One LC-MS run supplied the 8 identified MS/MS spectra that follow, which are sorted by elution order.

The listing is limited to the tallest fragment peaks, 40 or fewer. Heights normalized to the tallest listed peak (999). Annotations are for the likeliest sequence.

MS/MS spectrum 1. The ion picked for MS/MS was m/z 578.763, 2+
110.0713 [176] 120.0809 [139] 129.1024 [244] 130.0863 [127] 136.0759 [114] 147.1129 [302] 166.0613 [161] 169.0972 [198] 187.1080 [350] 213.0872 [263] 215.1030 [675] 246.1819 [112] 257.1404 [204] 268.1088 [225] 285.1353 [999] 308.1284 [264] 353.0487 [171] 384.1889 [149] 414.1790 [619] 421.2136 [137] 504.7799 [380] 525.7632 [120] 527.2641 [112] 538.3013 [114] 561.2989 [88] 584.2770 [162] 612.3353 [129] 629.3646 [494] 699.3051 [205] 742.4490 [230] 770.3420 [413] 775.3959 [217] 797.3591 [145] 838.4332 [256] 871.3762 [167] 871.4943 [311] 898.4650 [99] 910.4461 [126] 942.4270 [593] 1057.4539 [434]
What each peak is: y1 = 147.1129, y2 = 308.1284, y3 = 421.2136, y4 = 584.2770, y5 = 699.3051, y6 = 770.3420, y8 = 942.4270, y9 = 1057.4539, b2 = 215.1030, y1-H2O = 129.1024, y1-NH3 = 130.0863, a2 = 187.1080, immonium Y = 136.0759
Interpretation: VDATADYIC[+58.0055]K (prob. 90%)
From protein: ATP-citrate synthase (Acly, Q91V92) | Precursor neutral mass: 1155.511 Da

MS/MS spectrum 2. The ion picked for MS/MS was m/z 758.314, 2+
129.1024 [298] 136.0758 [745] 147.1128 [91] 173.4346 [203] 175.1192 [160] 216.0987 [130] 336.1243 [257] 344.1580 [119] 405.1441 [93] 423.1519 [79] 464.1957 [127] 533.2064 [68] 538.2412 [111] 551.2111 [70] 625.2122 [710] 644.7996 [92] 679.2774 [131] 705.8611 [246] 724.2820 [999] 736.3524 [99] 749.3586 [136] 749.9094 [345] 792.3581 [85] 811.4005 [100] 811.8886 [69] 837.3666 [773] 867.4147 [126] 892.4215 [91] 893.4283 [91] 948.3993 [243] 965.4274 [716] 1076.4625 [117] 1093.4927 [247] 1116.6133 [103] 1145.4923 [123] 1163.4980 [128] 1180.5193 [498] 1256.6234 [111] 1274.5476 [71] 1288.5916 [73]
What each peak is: y1 = 175.1192, y3 = 464.1957, y4 = 625.2122, y5 = 724.2820, y6 = 837.3666, y7 = 965.4274, y8 = 1093.4927, b3 = 336.1243, b4 = 423.1519, b5 = 551.2111, b6 = 679.2774, b7 = 792.3581, b10 = 1180.5193, y7-NH3 = 948.3993, y8-NH3 = 1076.4625, b4-H2O = 405.1441, b5-H2O = 533.2064, b10-NH3 = 1163.4980, internal SQ = 216.0987, internal SQQ = 344.1580, immonium Y = 136.0758
Interpretation: DGYSQQIVC[+58.0055]QC[+58.0055]R (prob. 90%)
From protein: Laminin subunit beta-2 (Lamb2, Q61292) | Precursor neutral mass: 1514.613 Da

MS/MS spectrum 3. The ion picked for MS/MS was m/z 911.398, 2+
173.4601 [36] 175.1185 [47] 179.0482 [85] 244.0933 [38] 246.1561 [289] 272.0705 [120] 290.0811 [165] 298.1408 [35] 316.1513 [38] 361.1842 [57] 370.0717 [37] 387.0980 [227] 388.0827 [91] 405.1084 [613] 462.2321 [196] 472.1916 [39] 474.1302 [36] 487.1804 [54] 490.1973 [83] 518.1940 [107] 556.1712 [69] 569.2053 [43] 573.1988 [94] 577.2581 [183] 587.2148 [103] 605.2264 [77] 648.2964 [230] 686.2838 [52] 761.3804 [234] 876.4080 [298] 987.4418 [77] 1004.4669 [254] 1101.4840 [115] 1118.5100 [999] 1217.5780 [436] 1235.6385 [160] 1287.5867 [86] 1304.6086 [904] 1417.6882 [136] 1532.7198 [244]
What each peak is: y1 = 175.1185, y2 = 246.1561, y3 = 361.1842, y4 = 462.2321, y5 = 577.2581, y6 = 648.2964, y7 = 761.3804, y8 = 876.4080, y9 = 1004.4669, y10 = 1118.5100, y11 = 1217.5780, y12 = 1304.6086, y13 = 1417.6882, y14 = 1532.7198, b2 = 290.0811, b3 = 405.1084, b4 = 518.1940, b5 = 605.2264, y9-NH3 = 987.4418, y10-NH3 = 1101.4840, y12-NH3 = 1287.5867, b2-H2O = 272.0705, b3-H2O = 387.0980, b3-NH3 = 388.0827, b5-H2O = 587.2148, b6-H2O = 686.2838, a4 = 490.1973, internal QD = 244.0933, internal DLS-H2O = 298.1408, internal DLS = 316.1513
Interpretation: C[+58.0055]QDLSVNQDLADTDAR (prob. 90%)
From protein: Annexin A1 (Anxa1, P10107) | Precursor neutral mass: 1820.781 Da

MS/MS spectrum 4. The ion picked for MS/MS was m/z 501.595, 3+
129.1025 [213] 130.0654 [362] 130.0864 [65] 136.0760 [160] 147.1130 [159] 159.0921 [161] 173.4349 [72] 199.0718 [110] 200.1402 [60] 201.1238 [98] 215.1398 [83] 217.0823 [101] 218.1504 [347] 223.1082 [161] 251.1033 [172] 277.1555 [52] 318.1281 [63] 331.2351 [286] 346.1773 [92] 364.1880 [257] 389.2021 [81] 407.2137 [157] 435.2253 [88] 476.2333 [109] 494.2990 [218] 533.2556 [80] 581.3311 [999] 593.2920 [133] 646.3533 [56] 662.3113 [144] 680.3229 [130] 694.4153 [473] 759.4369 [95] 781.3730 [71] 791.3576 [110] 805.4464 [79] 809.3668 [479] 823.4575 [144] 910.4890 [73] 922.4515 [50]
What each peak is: y1 = 147.1130, y2 = 218.1504, y3 = 331.2351, y4 = 494.2990, y5 = 581.3311, y6 = 694.4153, y7 = 823.4575, y8 = 910.4890, b3 = 407.2137, b4 = 593.2920, b5 = 680.3229, b6 = 809.3668, b7 = 922.4515, y1-H2O = 129.1025, y1-NH3 = 130.0864, y2-H2O = 200.1402, y2-NH3 = 201.1238, y7-H2O = 805.4464, b3-H2O = 389.2021, b5-H2O = 662.3113, b6-H2O = 791.3576, a6 = 781.3730, internal SE-H2O = 199.0718, internal SE = 217.0823, internal SY-CO = 223.1082, internal SY = 251.1033, internal YL = 277.1555, internal MW = 318.1281, internal ISY-H2O = 346.1773, internal ISY = 364.1880, internal SYLA = 435.2253, immonium Y = 136.0760, immonium W = 159.0921
Interpretation: KFMWSEISYLAK (prob. 99%)
Monoisotopic mass: 1501.7639 Da | Matched intensity: 87% | Bonds covered: 9 of 11 | From protein: Alpha-mannosidase 2 (Man2a1, P27046) | Precursor neutral mass: 1501.763 Da

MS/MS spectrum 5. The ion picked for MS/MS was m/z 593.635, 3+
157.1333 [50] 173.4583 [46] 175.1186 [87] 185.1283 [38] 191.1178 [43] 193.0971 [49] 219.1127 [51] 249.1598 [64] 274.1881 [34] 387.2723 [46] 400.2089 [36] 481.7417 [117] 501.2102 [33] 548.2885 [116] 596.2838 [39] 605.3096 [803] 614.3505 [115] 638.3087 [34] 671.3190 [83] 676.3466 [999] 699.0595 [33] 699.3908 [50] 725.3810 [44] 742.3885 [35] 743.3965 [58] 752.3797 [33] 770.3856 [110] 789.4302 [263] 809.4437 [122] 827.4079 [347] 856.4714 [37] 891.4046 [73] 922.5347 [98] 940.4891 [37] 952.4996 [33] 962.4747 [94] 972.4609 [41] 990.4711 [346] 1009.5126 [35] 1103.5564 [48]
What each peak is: y1 = 175.1186, y2 = 274.1881, y3 = 387.2723, y4 = 548.2885, y5 = 605.3096, y6 = 676.3466, y7 = 789.4302, y8 = 952.4996, y9 = 1009.5126, b4 = 501.2102, b6 = 671.3190, b7 = 770.3856, b8 = 827.4079, b9 = 990.4711, b10 = 1103.5564, b5-H2O = 596.2838, b7-H2O = 752.3797, b9-H2O = 972.4609, a7 = 742.3885, a9 = 962.4747, internal LA-CO = 157.1333, internal LA = 185.1283
Interpretation: FEHSLGVGYLAGC[+58.0055]LVR (prob. 90%)
From protein: Deoxynucleoside triphosphate triphosphohydrolase SAMHD1 (Samhd1, Q60710) | Precursor neutral mass: 1777.883 Da

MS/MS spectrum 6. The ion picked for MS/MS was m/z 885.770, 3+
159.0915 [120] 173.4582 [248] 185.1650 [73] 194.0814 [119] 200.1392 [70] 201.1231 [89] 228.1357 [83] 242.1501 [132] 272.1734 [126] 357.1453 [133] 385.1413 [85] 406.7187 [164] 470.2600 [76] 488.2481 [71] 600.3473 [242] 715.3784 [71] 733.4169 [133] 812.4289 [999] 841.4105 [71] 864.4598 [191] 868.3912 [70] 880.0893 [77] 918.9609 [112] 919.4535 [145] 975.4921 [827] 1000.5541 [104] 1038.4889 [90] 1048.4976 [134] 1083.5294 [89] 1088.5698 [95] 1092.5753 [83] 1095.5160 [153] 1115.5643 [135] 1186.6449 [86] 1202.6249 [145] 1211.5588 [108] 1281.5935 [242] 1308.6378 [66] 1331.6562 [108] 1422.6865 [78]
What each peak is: y2 = 272.1734, y5 = 600.3473, y6 = 715.3784, y7 = 812.4289, y7 2+ = 406.7187, y8 = 975.4921, y8 2+ = 488.2481, y9 = 1088.5698, y10 = 1202.6249, y11 = 1331.6562, b2 = 242.1501, b8 = 1048.4976, b9 = 1211.5588, precursor-NH3 3+ = 880.0893, internal NI-CO = 200.1392, internal NI = 228.1357, internal LENI = 470.2600, immonium W = 159.0915
Interpretation: LQC[+58.0055]KPFSWYLENIYPDSQIPR (prob. 90%)
From protein: Polypeptide N-acetylgalactosaminyltransferase 1 (Galnt1, O08912) | Precursor neutral mass: 2654.288 Da

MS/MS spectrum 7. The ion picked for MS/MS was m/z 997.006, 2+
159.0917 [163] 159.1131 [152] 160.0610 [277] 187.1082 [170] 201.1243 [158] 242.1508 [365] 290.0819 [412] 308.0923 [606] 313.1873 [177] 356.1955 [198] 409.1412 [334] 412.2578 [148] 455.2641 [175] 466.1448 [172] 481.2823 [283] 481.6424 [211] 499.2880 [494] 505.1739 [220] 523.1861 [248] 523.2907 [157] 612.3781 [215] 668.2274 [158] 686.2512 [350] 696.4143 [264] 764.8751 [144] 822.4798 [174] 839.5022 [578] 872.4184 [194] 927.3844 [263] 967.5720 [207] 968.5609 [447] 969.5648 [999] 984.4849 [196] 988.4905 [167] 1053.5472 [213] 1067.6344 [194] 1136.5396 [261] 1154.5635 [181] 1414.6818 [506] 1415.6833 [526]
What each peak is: y2 = 308.0923, y3 = 409.1412, y4 = 523.1861, y5 = 686.2512, y7 = 927.3844, b2 = 187.1082, b5 = 499.2880, b6 = 612.3781, b8 = 839.5022, b9 = 967.5720, y2-H2O = 290.0819, y4-H2O = 505.1739, y5-H2O = 668.2274, b5-H2O = 481.2823, b8-NH3 = 822.4798, a2 = 159.1131, precursor-NH3 2+ = 988.4905, internal LQ = 242.1508, internal LQA = 313.1873, internal NLQ = 356.1955, internal VLQA = 412.2578, internal NLQV = 455.2641
Interpretation: SVLQAINLQVQIYNTC[+58.0055]Q (prob. 90%)
From protein: Laminin subunit beta-2 (Lamb2, Q61292) | Precursor neutral mass: 1991.997 Da

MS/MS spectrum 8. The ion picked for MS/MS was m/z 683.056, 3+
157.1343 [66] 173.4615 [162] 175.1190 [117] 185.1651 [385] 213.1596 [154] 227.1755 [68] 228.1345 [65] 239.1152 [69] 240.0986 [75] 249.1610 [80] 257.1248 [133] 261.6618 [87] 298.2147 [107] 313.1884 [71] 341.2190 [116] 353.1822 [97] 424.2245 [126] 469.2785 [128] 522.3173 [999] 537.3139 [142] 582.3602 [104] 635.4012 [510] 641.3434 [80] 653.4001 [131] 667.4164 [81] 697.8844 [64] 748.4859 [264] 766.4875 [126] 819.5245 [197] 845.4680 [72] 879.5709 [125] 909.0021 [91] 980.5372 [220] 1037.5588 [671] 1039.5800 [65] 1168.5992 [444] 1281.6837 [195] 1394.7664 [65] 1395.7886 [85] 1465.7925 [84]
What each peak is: y1 = 175.1190, y4 = 522.3173, y4 2+ = 261.6618, y5 = 635.4012, y6 = 748.4859, y7 = 819.5245, y8 = 980.5372, y9 = 1037.5588, y10 = 1168.5992, y11 = 1281.6837, y11 2+ = 641.3434, y12 = 1394.7664, y12 2+ = 697.8844, y13 = 1465.7925, b2 = 213.1596, b3 = 341.2190, b4 = 469.2785, b5 = 582.3602, b6 = 653.4001, b7 = 766.4875, b8 = 879.5709, y15-NH3 2+ = 845.4680, a2 = 185.1651, internal IL = 227.1755, internal VQ = 228.1345, internal QQ = 257.1248, internal IAI = 298.2147, internal QIA = 313.1884, y12 iso1 = 1395.7886
Interpretation: IVQQIAILMGC[+58.0055]AILPHLR (prob. 90%)
From protein: Splicing factor 3B subunit 1 (Sf3b1, Q99NB9) | Precursor neutral mass: 2046.146 Da

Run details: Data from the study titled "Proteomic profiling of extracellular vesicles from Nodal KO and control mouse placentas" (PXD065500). The specimen is from Mus musculus. Conditions of this sample: material: placental extracellular vesicles; time: embryonic day 10.5; extract: size exclusion chromatography EVs, gel band. The peptides come from proteins digested with trypsin. Instrument for these spectra: Orbitrap Fusion.